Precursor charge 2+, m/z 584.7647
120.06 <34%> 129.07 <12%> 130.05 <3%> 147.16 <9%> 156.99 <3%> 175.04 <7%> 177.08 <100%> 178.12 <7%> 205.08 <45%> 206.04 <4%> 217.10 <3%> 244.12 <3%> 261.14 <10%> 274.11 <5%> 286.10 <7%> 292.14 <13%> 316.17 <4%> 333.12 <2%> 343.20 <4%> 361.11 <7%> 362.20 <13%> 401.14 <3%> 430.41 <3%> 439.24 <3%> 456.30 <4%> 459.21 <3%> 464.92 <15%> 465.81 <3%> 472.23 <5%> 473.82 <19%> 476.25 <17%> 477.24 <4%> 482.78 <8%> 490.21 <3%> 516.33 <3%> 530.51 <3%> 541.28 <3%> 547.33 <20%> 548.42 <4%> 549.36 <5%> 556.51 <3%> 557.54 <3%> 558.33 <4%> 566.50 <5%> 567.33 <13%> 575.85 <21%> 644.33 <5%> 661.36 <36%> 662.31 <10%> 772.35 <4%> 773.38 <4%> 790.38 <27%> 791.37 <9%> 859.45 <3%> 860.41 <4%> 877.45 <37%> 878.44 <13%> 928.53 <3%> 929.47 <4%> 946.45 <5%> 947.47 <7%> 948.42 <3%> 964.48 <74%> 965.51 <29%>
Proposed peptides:
  GFSSENANTNK - 99%
PTMs: none | Theoretical neutral mass: 1167.5156 Da | Mass error: -0.7 ppm | Protein match: SpoIID/LytB domain protein (Ccel_0527, B8I6L7) | Location: 303-313 | Species: Ruminiclostridium cellulolyticum | Observed mass: 1167.515 Da | Order not shown by the fragments: G1-F2
Annotated peaks:
120.06 <34%>(F immonium) 129.07 <12%>(y1-H2O+) 130.05 <3%>(n/a) 147.16 <9%>(y1+) 156.99 <3%>(n/a) 175.04 <7%>(n/a) 177.08 <100%>(a2+) 178.12 <7%>(n/a) 205.08 <45%>(b2+) 206.04 <4%>(n/a) 217.10 <3%>(n/a) 244.12 <3%>(y2-NH3+) 261.14 <10%>(y2+) 274.11 <5%>(n/a) 286.10 <7%>(n/a) 292.14 <13%>(b3+) 316.17 <4%>(n/a) 333.12 <2%>(n/a) 343.20 <4%>(n/a) 361.11 <7%>(b4-H2O+) 362.20 <13%>(y3+) 401.14 <3%>(n/a) 430.41 <3%>(n/a) 439.24 <3%>(y8++) 456.30 <4%>(n/a) 459.21 <3%>(y4-NH3+) 464.92 <15%>(n/a) 465.81 <3%>(n/a) 472.23 <5%>(n/a) 473.82 <19%>(y9-H2O++) 476.25 <17%>(y4+) 477.24 <4%>(y4+ isotope) 482.78 <8%>(y9++) 490.21 <3%>(b5-H2O+) 516.33 <3%>(n/a) 530.51 <3%>(n/a) 541.28 <3%>(n/a) 547.33 <20%>(y5+) 548.42 <4%>(y5+ isotope) 549.36 <5%>(n/a) 556.51 <3%>(n/a) 557.54 <3%>(n/a) 558.33 <4%>(n/a) 566.50 <5%>(n/a) 567.33 <13%>(n/a) 575.85 <21%>(precursor-H2O++) 644.33 <5%>(y6-NH3+) 661.36 <36%>(y6+) 662.31 <10%>(y6+ isotope) 772.35 <4%>(y7-H2O+) 773.38 <4%>(y7-NH3+) 790.38 <27%>(y7+) 791.37 <9%>(y7+ isotope) 859.45 <3%>(y8-H2O+) 860.41 <4%>(y8-NH3+) 877.45 <37%>(y8+) 878.44 <13%>(y8+ isotope) 928.53 <3%>(n/a) 929.47 <4%>(n/a) 946.45 <5%>(y9-H2O+) 947.47 <7%>(y9-NH3+) 948.42 <3%>(y9-NH3+ isotope) 964.48 <74%>(y9+) 965.51 <29%>(y9+ isotope)

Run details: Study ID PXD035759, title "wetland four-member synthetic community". Experimental condition: organism: Ruminiclostridium cellulolyticum + Desulfovibrio vulgaris + Methanospirillum hungatei + Methanosaeta concilii; strain: H10 + Hildenborough + JF-1 + GP6; material: cells (quad-culture cell pellet); medium: modified VM medium with 10 g/L cellulose. Proteolysis: trypsin. Precursors were fragmented using HCD; instrument: LTQ Orbitrap Elite. Fragments were measured at unit resolution, so match them within 0.5 m/z.